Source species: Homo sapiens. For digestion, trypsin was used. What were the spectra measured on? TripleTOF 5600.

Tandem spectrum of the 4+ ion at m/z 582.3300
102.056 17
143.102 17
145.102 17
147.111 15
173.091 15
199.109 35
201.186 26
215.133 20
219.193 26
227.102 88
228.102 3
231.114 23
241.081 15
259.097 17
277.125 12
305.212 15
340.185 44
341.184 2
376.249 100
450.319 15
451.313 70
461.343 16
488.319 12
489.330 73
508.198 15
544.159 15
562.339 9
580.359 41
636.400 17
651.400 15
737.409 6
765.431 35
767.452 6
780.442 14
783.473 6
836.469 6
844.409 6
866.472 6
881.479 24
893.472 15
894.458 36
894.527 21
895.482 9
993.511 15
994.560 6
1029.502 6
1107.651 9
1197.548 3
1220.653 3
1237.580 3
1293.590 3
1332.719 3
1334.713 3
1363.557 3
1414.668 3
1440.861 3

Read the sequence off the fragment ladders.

Precursor at m/z 582.3300 and 4+, hence neutral mass 2325.291 Da.

y series from the C-terminal end, starting value H2O + H+ (19.018):
y1 451.313: +432.295 = K(+304.21)
y2 580.359: +129.046 = E
y3 651.400: +71.041 = A
y4 780.442: +129.042 = E
y5 881.479: +101.037 = T
y6 994.560: +113.081 = L/I
y7 1107.651: +113.091 = L/I
Step from the last y ion to MH+: 1218.65 = a gap, not read here

Reading the b ions from the N-terminus, with a proton (1.007) as the start:
b1 376.249: +375.242 = A with the terminal +304.21
b2 489.330: +113.081 = L/I
b3 636.400: +147.070 = F
b4 765.431: +129.031 = E
b 1332.719: +567.288 = a gap, not read here

From b 765.431, y 1107.651 and the neutral mass: 454.22 = a gap, not read here

What the steps support is (itraq8)-ALFE[454.22 Da]LLTEAEK(itraq8); they leave the rest open. I and L are not distinguished.

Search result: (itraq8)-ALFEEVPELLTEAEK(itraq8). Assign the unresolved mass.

454.22: EVPE, 454.206 by calculation
Peptide mass: 2325.293 Da (calculated).

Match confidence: 99%
Fragment assignments: 102.056 immonium E | 227.102 int(PE) | 305.212 whole tag | 340.185 int(PEL) | 376.249 b1 | 451.313 y1 | 461.343 a2 | 489.330 b2 | 562.339 y2-H2O | 580.359 y2 | 636.400 b3 | 651.400 y3 | 765.431 b4 | 780.442 y4 | 881.479 y5 | 994.560 y6 | 1107.651 y7 | 1332.719 b9